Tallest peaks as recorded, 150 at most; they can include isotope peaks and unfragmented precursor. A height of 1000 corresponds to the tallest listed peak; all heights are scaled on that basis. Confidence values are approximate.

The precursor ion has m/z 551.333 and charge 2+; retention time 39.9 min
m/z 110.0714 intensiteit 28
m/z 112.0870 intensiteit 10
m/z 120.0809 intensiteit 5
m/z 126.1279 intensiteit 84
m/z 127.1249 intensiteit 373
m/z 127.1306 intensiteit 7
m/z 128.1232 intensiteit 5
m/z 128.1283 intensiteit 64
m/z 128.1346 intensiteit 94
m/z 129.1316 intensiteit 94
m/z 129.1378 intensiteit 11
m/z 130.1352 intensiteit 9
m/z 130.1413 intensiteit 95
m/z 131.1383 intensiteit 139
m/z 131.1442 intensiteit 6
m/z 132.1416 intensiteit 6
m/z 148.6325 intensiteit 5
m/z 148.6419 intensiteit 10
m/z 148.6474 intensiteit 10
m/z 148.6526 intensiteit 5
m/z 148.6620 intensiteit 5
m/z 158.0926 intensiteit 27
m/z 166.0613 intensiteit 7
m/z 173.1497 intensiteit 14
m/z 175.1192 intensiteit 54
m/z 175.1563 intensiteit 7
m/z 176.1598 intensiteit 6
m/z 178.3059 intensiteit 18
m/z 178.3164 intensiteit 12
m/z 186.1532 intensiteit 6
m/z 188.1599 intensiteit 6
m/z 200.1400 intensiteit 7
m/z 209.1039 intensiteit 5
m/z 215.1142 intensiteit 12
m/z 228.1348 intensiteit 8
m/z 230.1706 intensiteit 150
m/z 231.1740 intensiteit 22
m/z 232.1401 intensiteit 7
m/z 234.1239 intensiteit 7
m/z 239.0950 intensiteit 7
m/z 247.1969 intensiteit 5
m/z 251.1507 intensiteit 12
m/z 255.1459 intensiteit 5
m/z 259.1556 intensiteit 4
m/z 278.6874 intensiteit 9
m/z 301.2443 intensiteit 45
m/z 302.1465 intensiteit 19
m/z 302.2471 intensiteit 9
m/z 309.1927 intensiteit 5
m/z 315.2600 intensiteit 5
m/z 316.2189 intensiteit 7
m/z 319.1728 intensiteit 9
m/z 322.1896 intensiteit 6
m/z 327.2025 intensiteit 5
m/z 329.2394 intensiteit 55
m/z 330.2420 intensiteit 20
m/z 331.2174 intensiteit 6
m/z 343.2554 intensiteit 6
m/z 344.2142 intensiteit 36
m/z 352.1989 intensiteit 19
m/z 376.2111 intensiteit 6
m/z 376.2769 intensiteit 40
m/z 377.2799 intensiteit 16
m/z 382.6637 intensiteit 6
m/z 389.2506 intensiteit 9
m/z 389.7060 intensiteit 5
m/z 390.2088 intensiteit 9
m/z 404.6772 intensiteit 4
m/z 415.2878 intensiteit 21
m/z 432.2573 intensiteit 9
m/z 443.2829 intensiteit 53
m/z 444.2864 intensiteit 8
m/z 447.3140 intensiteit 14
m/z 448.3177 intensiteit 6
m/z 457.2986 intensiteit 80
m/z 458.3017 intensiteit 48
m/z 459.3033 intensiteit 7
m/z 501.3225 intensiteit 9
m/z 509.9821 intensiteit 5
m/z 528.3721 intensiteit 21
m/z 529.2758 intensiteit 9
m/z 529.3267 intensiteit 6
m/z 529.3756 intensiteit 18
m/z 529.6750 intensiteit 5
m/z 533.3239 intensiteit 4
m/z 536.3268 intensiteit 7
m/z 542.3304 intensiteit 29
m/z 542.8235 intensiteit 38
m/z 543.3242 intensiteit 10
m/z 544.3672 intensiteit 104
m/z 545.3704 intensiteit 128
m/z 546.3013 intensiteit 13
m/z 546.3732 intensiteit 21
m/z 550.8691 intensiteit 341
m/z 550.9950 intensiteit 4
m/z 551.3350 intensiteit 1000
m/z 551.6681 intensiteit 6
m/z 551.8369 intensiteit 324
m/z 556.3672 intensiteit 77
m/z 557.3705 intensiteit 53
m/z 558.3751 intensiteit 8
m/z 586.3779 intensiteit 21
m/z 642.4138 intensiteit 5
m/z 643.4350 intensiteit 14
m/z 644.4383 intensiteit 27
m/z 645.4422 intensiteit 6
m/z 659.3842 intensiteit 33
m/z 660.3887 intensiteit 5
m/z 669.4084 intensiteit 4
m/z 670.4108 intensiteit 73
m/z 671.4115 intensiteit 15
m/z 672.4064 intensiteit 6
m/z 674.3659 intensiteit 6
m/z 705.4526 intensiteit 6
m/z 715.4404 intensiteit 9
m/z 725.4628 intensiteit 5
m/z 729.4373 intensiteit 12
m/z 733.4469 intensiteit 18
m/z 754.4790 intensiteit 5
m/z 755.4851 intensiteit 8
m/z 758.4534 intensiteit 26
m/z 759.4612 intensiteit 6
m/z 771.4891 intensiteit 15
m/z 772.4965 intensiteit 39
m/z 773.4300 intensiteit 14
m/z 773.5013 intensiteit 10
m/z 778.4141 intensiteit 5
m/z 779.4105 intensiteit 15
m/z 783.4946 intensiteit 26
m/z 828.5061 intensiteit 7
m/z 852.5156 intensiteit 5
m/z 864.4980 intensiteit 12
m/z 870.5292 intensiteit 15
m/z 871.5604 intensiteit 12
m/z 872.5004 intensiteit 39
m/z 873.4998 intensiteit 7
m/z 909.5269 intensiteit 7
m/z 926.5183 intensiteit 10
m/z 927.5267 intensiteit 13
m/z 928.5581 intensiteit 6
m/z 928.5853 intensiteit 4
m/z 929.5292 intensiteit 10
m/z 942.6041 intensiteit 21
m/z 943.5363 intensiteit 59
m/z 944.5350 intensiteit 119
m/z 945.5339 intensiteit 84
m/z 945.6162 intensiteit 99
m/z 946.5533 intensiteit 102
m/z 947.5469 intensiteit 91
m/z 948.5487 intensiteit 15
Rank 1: [+229.1629]-NVINLSGR, 0.99
Modifications: a TMT 6/10/11-plex tag on the N-terminus
Molecular formula: C44[13C]4H85N14[15N]O14
Intensity explained: 59%
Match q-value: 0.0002
Neutral mass: 1100.651 Da
Residues the ladder does not order: none
Interpreted peaks:
- R-NH3 immonium, 112.0870
- tag reporter, 126.1279
- tag reporter, 127.1249
- tag reporter, 127.1306
- tag reporter, 128.1232
- tag reporter, 128.1283
- tag reporter, 128.1346
- tag reporter, 129.1316
- tag reporter, 129.1378
- tag reporter, 130.1352
- tag reporter, 130.1413
- tag reporter, 131.1383
- tag reporter, 131.1442
- tag reporter M+1, 132.1416
- y1-NH3, 158.0926
- y1, 175.1192
- y2-NH3, 215.1142
- whole tag, 230.1706
- whole tag M+1, 231.1740
- y2, 232.1401
- y3-NH3, 302.1465
- a1, 316.2189
- y3, 319.1728
- internal-VIN, 327.2025
- b1, 344.2142
- a2, 415.2878
- y4, 432.2573
- b2, 443.2829
- b2 M+1, 444.2864
- a3, 528.3721
- y5-NH3, 529.2758
- prec-H2O++, 542.3304
- prec-NH3++, 542.8235
- prec-NH3++ M+1, 543.3242
- y5, 546.3013
- prec++, 551.3350
- prec++ M+1, 551.8369
- b3, 556.3672
- b3 M+1, 557.3705
- b3 M+2, 558.3751
- a4, 642.4138
- y6, 659.3842
- y6 M+1, 660.3887
- b4, 670.4108
- b4 M+1, 671.4115
- y7, 758.4534
- y7 M+1, 759.4612
- b5, 783.4946
- b6-H2O, 852.5156
- b6, 870.5292

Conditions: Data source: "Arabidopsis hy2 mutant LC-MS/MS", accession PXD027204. The sample was taken from Arabidopsis thaliana. The sample: strain: Col-4; material: seedlings; genotype: wild type; medium: half-strength Murashige and Skoog, 1% sucrose, agar; fraction: 5. Proteolytic enzyme: trypsin. The peptide ions were fragmented by HCD; the mass spectrometer was Orbitrap Fusion Lumos.